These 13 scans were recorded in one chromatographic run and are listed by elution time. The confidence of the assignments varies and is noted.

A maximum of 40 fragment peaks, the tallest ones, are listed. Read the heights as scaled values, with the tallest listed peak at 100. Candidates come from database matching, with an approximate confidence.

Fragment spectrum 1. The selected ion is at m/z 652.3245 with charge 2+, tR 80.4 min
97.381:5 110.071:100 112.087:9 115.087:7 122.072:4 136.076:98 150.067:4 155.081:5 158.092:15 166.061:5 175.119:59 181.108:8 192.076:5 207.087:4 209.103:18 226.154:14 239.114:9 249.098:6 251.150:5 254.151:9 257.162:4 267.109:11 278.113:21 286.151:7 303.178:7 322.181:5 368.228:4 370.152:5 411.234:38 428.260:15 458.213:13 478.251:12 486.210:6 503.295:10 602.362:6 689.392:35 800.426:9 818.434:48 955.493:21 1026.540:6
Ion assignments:
- 110.071: immonium H
- 112.087: immonium R-NH3
- 136.076: immonium Y
- 158.092: y1-NH3
- 175.119: y1
- 181.108: internal-AH-CO
- 209.103: internal-AH
- 239.114: internal-HE-CO
- 249.098: internal-HE-H2O
- 267.109: internal-HE
- 278.113: b3
- 286.151: y3-NH3
- 303.178: y3
- 458.213: a5
- 478.251: y9^2
- 486.210: b5
- 503.295: y5
- 602.362: y6
- 689.392: y7
- 800.426: y8-H2O
- 818.434: y8
- 955.493: y9
- 1026.540: y10
Peptide matches:
1) GGYAHESVSLGAR (99%)
Residues the ladder does not order: G1-Y3, S9-L10, G11-A12

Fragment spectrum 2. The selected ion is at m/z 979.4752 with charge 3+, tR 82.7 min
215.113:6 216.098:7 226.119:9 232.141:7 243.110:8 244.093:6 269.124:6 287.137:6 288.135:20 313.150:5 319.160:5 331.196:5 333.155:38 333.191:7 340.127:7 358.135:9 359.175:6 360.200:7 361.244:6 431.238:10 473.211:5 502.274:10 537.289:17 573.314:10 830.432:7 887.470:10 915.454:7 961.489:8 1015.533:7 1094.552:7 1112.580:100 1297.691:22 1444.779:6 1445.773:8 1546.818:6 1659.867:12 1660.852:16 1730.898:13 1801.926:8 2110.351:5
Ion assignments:
- 215.113: y2-NH3
- 216.098: internal-ASG
- 226.119: internal-PQ
- 232.141: y2
- 243.110: internal-GGGA
- 244.093: internal-GAD
- 287.137: internal-ASGA
- 333.155: b3
- 333.191: internal-FGK
- 360.200: y4
- 431.238: y5
- 473.211: b5-H2O
- 502.274: y6
- 573.314: y7
- 887.470: y11
- 1015.533: y12
- 1094.552: y13-H2O
- 1112.580: y13
- 1297.691: y15
- 1444.779: y16
- 1445.773: y16 isotope
- 1659.867: y19
- 1730.898: y20
- 1801.926: y21
Peptide matches:
1) ANFASGGGADASGAAAGGTFGKPQGSVAAAAGAGR picked at isotope +1 (90%)
Residues the ladder does not order: A1-F3, A4-A14, G17-T19, G21-K22, G25-A28, G32-A33, G34-R35

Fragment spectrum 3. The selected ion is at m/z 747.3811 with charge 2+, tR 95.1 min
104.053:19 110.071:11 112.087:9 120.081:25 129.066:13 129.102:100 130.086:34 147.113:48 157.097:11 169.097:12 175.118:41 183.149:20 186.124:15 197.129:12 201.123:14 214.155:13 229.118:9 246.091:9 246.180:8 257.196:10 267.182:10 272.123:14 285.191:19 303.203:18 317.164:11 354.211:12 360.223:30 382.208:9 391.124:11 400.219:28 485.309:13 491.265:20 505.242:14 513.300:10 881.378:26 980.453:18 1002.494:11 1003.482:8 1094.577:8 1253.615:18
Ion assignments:
- 104.053: immonium M
- 129.102: y1-H2O
- 130.086: y1-NH3
- 147.113: y1
- 157.097: internal-GV
- 169.097: b2-NH3
- 186.124: b2
- 201.123: internal-DI-CO
- 229.118: internal-DI
- 246.091: internal-MGG
- 246.180: y2
- 257.196: a3
- 267.182: b3-H2O
- 272.123: internal-GVD
- 285.191: b3
- 303.203: y3
- 360.223: y4
- 382.208: b4-H2O
- 400.219: b4
- 485.309: a5
- 491.265: y5
- 513.300: b5
- 881.378: y9
- 980.453: y10
- 1002.494: b10
Peptide matches:
1) KGVDIVGMSDMGGVK picked at isotope +1 (99%)
Residues the ladder does not order: K1-G2, G7-D10

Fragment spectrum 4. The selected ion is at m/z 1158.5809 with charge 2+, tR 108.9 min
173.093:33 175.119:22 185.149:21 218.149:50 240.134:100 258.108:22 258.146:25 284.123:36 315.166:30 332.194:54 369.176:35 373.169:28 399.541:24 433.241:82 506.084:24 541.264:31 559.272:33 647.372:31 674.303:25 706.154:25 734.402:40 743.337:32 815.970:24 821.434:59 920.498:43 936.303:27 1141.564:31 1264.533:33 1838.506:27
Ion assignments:
- 173.093: b2
- 218.149: y2
- 240.134: internal-EK-H2O
- 258.108: internal-GAE
- 258.146: internal-EK
- 284.123: b3-H2O
- 315.166: y3-NH3
- 332.194: y3
- 373.169: internal-KED
- 433.241: y4
- 541.264: b5-H2O
- 559.272: b5
- 647.372: y6
- 674.303: b6
- 734.402: y7
- 821.434: y8
- 920.498: y9
- 1264.533: b12-H2O
Peptide matches:
1) ATEKEDYTGAESIVSSTLTNAK picked at isotope +1 (90%)
Residues the ladder does not order: A1-T2, E3-E5, Y7-I13, T17-L18, A21-K22

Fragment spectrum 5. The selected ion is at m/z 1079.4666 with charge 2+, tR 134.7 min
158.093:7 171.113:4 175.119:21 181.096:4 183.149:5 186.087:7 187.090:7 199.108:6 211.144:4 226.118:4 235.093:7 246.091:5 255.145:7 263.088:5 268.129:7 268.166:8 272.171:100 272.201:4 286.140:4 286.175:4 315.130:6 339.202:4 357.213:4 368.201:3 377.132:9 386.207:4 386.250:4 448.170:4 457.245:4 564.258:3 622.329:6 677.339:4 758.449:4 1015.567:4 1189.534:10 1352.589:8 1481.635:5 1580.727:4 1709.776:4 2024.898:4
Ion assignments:
- 158.093: y1-NH3
- 175.119: y1
- 235.093: a2
- 263.088: b2
- 315.130: internal-NAE
- 377.132: b3
- 448.170: b4
- 564.258: y5
- 677.339: y6
- 1189.534: y10
- 1352.589: y11
- 1481.635: y12
- 1580.727: y13
- 1709.776: y14
Peptide matches:
1) MMNAEVEYGYEYLGNSMR picked at isotope +1 (99%)
Residues the ladder does not order: G9-Y12, G14-M17

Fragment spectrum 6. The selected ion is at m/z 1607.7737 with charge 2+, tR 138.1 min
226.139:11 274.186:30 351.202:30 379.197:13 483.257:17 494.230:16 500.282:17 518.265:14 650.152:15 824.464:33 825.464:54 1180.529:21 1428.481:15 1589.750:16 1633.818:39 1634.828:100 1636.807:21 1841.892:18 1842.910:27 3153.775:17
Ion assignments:
- 274.186: y2
- 379.197: b4-H2O
- 483.257: y4-NH3
- 500.282: y4
- 824.464: y8
- 825.464: y8 isotope
- 1633.818: y15
- 1634.828: y15 isotope
Peptide matches:
1) EPAVDDETGEIVDAHPSFYESVPGGLPEVR picked at isotope +3 (60%)

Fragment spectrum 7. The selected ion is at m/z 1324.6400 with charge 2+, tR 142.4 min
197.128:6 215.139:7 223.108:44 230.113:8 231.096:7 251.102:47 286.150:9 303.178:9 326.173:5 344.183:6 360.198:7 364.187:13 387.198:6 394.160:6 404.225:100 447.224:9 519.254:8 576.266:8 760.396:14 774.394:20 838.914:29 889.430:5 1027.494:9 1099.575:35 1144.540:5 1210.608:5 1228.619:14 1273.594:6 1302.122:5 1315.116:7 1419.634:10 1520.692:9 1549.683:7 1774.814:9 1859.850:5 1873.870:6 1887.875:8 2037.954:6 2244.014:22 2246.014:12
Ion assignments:
- 197.128: internal-LT-H2O
- 215.139: internal-LT
- 223.108: a2
- 230.113: internal-TQ
- 231.096: internal-TE
- 251.102: b2
- 286.150: y2-NH3
- 303.178: y2
- 326.173: internal-LTE-H2O
- 344.183: internal-LTE
- 364.187: b3
- 387.198: y3-NH3
- 394.160: internal-TEY
- 404.225: y3
- 447.224: b4-H2O
- 519.254: y4
- 576.266: b5-H2O
- 760.396: y6
- 774.394: y12^2
- 838.914: y13^2
- 889.430: y7
- 1027.494: y16^2
- 1099.575: y9
- 1210.608: y10-H2O
- 1228.619: y10
- 1315.116: p-H2O^2
- 1419.634: b11
- 1774.814: y14-NH3
- 1887.875: b15
- 2244.014: b18
Peptide matches:
1) SYLTEYVDEYREPLEQLDTQR picked at isotope +1 (99%)
Residues the ladder does not order: S1-Y2, T4-E5, Y6-D8, Y10-R11, P13-L14, Q16-L17, Q20-R21

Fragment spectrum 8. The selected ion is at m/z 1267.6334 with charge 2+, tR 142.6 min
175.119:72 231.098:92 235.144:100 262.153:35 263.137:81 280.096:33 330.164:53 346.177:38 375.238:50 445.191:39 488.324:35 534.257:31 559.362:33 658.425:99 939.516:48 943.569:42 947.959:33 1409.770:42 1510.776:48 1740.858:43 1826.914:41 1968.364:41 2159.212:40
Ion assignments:
- 175.119: y1
- 231.098: internal-TE
- 235.144: a2
- 262.153: y2
- 263.137: b2
- 330.164: internal-VTE
- 346.177: b3-H2O
- 375.238: y3
- 445.191: internal-TEVD
- 488.324: y4
- 559.362: y5
- 658.425: y6
- 943.569: y9
- 1510.776: y14
- 1826.914: y17
Peptide matches:
1) YVTEVDSTQDTSTYGLDVAILSR picked at isotope +1 (90%)
Residues the ladder does not order: Y1-V2, T3-D6, S7-Q9, D10-Y14, G15-D17

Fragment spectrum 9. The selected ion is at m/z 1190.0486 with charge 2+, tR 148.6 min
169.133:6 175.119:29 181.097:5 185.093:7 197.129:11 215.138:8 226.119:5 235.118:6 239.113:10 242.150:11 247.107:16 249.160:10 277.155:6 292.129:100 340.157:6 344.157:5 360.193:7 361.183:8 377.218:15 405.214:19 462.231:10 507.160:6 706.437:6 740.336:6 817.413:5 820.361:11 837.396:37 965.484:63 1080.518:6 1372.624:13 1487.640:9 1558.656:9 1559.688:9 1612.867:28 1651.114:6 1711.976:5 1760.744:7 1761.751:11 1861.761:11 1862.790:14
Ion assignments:
- 175.119: y1
- 197.129: internal-LT-H2O
- 215.138: internal-LT
- 249.160: internal-YL-CO
- 277.155: internal-YL
- 292.129: b3
- 344.157: y3-NH3
- 361.183: y3
- 377.218: a4
- 405.214: b4
- 462.231: y4
- 740.336: y6
- 820.361: y7-NH3
- 837.396: y7
- 965.484: y8
- 1080.518: y9
- 1372.624: y11
- 1487.640: y12
- 1558.656: y13
- 1760.744: y15
- 1761.751: y15 isotope
- 1861.761: y16
Peptide matches:
1) GAYLLTSDADEYDKPFMTGER (99%)
Residues the ladder does not order: G1-Y3, S7-D8, E11-Y12, F16-M17, G19-E20

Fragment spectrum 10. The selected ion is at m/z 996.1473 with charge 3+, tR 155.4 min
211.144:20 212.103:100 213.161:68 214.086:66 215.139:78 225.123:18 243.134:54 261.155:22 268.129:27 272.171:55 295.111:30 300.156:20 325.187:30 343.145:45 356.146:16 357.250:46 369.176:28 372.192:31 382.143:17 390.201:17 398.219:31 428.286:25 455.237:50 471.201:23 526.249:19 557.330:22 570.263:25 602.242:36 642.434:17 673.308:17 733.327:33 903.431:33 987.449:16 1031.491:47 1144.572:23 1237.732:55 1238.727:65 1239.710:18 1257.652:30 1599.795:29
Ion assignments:
- 213.161: b2
- 261.155: y3
- 300.156: internal-IAD
- 343.145: internal-NMP
- 398.219: y4
- 455.237: y5
- 471.201: internal-PGMAN
- 570.263: y6
- 602.242: internal-PGMANM
- 733.327: y7
- 903.431: y9
- 1031.491: y11
- 1144.572: y12
- 1257.652: y13
- 1599.795: y16
Peptide matches:
1) VIADPTSTPGMANMPNMLLGAAVYDGHGGK picked at isotope +1 (55%)
2) VIADPTSTPGMAN(+0.98)MPNMLLGAAVYDGHGGK (30%)

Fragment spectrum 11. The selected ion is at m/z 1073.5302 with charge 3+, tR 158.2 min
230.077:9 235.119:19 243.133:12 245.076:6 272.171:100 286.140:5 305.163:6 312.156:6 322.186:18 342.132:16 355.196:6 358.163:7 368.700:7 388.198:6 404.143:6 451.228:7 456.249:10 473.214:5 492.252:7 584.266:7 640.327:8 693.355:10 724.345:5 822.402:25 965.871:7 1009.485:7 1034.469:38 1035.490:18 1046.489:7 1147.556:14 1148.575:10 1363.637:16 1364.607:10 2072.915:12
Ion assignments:
- 243.133: b4-H2O^2
- 305.163: y2-NH3
- 312.156: b5-NH3^2
- 322.186: y2
- 342.132: internal-PDE
- 358.163: internal-DEL
- 368.700: b6-NH3^2
- 388.198: b3-H2O
- 404.143: internal-SSND
- 451.228: y3
- 492.252: b8^2
- 640.327: b5
- 693.355: y5
- 822.402: y6
- 1034.469: y8
- 1147.556: y9
- 1363.637: y11
Peptide matches:
1) KYNPHITELELSSNDLTDLPDELEEFR picked at isotope +1 (85%)
2) KYNPHITELELSSN(+0.98)DLTDLPDELEEFR (5%)
Residues the ladder does not order: K1-H5, I6-E8, L9-L16, T17-D18, P20-D21, L23-E24, F26-R27

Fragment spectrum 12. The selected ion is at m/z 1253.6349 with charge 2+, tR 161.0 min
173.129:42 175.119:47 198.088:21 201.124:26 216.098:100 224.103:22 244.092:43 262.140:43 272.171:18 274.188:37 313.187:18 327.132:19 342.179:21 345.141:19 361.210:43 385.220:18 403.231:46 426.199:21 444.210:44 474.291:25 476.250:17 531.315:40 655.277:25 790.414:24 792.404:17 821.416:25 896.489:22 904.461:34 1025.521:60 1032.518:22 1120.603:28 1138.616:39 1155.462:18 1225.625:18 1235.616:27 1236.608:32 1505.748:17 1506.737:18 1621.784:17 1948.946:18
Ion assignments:
- 173.129: a2
- 201.124: b2
- 262.140: y2
- 342.179: internal-INN
- 361.210: y3
- 426.199: b4-H2O
- 444.210: b4
- 474.291: y4
- 531.315: y5
- 790.414: y7
- 904.461: y8
- 1032.518: y9
Peptide matches:
1) SLQDNTNVFINNIQNMQGLVDK picked at isotope +1 (75%)

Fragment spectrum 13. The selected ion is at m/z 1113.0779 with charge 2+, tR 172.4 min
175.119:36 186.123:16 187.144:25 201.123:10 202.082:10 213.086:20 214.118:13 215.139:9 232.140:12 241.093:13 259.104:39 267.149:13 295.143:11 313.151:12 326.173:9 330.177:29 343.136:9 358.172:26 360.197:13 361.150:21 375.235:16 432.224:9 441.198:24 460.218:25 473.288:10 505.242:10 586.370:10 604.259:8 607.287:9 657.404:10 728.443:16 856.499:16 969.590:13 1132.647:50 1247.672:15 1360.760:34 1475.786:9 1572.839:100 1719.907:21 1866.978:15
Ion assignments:
- 175.119: y1
- 186.123: internal-NV-CO
- 202.082: internal-SN
- 213.086: internal-PD
- 214.118: internal-NV
- 232.140: y2
- 241.093: b3-H2O
- 259.104: b3
- 267.149: internal-FF-CO
- 295.143: internal-FF
- 326.173: internal-PDL
- 330.177: a4
- 358.172: b4
- 360.197: y3
- 441.198: internal-PDLD
- 473.288: y4
- 505.242: b5
- 586.370: y5
- 604.259: internal-PDLDY
- 657.404: y6
- 728.443: y7
- 856.499: y8
- 969.590: y9
- 1132.647: y10
- 1247.672: y11
- 1360.760: y12
- 1475.786: y13
- 1572.839: y14
- 1719.907: y15
- 1866.978: y16
Peptide matches:
1) GSNVFFPDLDYLQAALLQGR picked at isotope +1 (99%)
Residues the ladder does not order: G1-N3

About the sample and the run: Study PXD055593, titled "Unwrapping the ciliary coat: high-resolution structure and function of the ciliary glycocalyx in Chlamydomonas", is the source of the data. Sample organism: Chlamydomonas reinhardtii. The study characterises the ciliary glycocalyx of Chlamydomonas reinhardtii, whose main component is the mucin-like glycoprotein FMG1B, using cryo-EM, cryo-ET and proteomics, and compares wild type with fmg1b and fmg1a-fmg1b mutants. The runs deposited here are in-source CID LC-MS/MS analyses of isolated cilia from the wild-type strain, used to identify N-glycosites of FMG1B. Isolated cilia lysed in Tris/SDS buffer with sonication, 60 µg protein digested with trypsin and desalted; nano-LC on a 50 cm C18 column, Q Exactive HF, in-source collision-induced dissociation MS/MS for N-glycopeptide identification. Recorded for this sample: strain: M32; genotype: wild type; material: isolated cilia. The digestion used trypsin. MS/MS on Q Exactive HF, fragmentation by HCD.